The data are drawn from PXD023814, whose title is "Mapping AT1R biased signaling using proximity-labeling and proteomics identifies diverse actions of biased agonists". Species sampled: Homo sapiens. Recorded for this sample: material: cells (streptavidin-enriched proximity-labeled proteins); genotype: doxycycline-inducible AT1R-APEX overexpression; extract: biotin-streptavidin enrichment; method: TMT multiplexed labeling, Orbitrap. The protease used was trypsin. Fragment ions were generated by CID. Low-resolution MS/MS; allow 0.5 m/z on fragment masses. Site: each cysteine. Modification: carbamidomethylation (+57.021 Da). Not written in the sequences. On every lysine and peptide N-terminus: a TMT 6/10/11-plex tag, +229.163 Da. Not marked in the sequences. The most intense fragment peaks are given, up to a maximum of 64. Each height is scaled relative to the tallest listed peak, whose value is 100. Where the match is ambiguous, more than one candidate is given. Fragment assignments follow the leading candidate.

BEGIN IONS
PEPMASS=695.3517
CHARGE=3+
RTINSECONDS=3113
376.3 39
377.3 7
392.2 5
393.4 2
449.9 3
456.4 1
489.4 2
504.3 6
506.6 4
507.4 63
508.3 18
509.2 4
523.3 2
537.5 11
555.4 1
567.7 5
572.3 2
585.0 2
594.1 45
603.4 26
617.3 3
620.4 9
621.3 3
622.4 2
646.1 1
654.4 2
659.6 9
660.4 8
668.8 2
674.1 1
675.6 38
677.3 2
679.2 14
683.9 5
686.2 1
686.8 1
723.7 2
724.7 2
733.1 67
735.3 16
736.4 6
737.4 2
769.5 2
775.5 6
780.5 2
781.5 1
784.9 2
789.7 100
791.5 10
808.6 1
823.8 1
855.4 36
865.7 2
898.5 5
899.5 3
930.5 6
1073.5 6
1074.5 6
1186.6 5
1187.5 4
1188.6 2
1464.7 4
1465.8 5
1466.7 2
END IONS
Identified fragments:
- 376.3: y1 +K
- 507.4: y2 +M
- 620.4: y3 +I
- 735.3: y4 +D
- 898.5: y5 +Y
- 449.9: y5 2+
- 506.6: y6 2+ +L
- 677.3: y9 2+ +PDE
- 572.3: b3 +VEN
- 1073.5: b7
- 537.5: b7 2+
- 1186.6: b8 +L
- 594.1: b8 2+
- 675.6: b9 2+ +Y
- 1464.7: b10 +D
- 733.1: b10 2+
- 789.7: b11 2+ +I
- 855.4: b12 2+ +M
- 489.4: y2-H2O
- 603.4: y3-NH3
- 377.3: y1 iso1
- 508.3: y2 iso1
- 621.3: y3 iso1
- 736.4: y4 iso1
- 899.5: y5 iso1
- 1187.5: b8 iso1
- 1465.8: b10 iso1
Top candidate: VENCPDELYDIMK
Est. probability: 0.99
Modified residues: only the fixed ones; Calculated mass: 2083.0372 Da; Precursor error: -1.9 ppm; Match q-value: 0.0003; Source protein: Tyrosine-protein kinase Lyn (LYN, P07948); Taxon: Homo sapiens; Order not shown by the fragments: V1-N3, P5-E7